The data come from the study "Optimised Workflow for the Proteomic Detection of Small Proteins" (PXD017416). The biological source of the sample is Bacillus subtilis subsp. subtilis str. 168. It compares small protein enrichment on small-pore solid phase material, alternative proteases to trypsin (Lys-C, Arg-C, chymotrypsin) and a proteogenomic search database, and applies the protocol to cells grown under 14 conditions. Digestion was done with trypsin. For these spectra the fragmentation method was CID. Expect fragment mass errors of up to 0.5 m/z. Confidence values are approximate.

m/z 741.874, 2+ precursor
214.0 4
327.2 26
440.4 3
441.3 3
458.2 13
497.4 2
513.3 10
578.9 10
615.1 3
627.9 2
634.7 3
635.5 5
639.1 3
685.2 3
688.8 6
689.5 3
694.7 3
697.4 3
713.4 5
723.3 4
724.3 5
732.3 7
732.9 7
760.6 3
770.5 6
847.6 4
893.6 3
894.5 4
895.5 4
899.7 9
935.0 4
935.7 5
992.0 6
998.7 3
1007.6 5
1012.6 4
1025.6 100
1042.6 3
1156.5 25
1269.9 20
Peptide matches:
- (+57.02)-GVIMPGTGEVYFR	0.80
- other	0.20
Peak identities:
| m/z | ion |
|---|---|
| 214.0 | b2 |
| 327.2 | b3 |
| 440.4 | b4-H2O |
| 458.2 | b4 |
| 513.3 | y9 2+ |
| 578.9 | y10 2+ |
| 635.5 | y11 2+ |
| 732.9 | prec-H2O 2+ |
| 899.7 | b9 |
| 998.7 | b10 |
| 1007.6 | y9-H2O |
| 1025.6 | y9 |
| 1156.5 | y10 |
| 1269.9 | y11 |